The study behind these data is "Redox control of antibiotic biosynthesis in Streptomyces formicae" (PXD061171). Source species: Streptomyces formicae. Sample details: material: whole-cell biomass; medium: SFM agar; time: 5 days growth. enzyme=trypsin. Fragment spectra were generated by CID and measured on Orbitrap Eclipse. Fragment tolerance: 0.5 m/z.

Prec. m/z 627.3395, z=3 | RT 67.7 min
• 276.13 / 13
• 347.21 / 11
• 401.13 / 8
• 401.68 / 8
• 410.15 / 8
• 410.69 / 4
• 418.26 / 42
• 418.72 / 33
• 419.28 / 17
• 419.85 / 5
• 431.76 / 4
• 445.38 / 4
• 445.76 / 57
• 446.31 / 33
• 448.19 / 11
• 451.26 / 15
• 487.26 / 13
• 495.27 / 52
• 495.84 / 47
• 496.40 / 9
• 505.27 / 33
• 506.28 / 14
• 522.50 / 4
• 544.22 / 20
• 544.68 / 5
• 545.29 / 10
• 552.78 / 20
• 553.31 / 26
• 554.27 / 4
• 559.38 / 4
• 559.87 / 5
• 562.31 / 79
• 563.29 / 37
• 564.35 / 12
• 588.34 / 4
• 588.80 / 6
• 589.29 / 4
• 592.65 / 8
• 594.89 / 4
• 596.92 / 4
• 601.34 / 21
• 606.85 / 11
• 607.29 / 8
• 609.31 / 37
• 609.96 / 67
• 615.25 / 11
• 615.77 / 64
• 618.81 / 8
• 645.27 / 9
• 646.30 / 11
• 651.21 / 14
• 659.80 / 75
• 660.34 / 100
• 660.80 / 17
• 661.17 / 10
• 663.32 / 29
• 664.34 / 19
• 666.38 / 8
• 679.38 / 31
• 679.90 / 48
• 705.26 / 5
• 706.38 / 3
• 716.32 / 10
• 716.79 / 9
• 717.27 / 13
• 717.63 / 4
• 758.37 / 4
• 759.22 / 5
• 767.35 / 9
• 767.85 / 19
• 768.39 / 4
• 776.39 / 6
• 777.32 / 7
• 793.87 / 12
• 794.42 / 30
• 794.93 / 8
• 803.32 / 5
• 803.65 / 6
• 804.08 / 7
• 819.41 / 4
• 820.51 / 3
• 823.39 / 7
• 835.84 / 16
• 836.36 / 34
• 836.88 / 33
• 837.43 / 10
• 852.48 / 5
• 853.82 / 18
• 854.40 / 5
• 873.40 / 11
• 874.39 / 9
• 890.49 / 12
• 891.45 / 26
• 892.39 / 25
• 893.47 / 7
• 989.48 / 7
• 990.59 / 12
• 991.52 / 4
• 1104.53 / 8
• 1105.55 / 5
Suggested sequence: [TMTpro]-ADLTNAVDLTGGTATR
Probability correct: 0.99
Modifications: a TMTpro tag on the N-terminus
Chemical formula: C72[13C]7H135N21[15N]2O29
Precursor mass error: -0.3 ppm
Observed mass: 1878.997 Da
Ions assigned: 276.13: y2 | 347.21: y3 | 446.31: y9++ | 448.19: y4 | 495.84: y10++ | 505.27: y5 | 506.28: y5 iso1 | 552.78: b8++ | 562.31: y6 | 563.29: y6 iso1 | 588.34: y12++ | 609.31: b9++ | 645.27: y7-H2O | 646.30: y7-NH3 | 660.34: b10++ | 663.32: y7 | 679.38: b11-H2O++ | 717.27: b12++ | 767.35: b13++ | 776.39: y8 | 819.41: b5 | 853.82: b15++ | 873.40: b6-NH3 or y9-H2O | 890.49: b6 | 891.45: y9 | 989.48: b7 | 990.59: y10 | 991.52: y10 iso1 | 1104.53: b8 | 1105.55: b8 iso1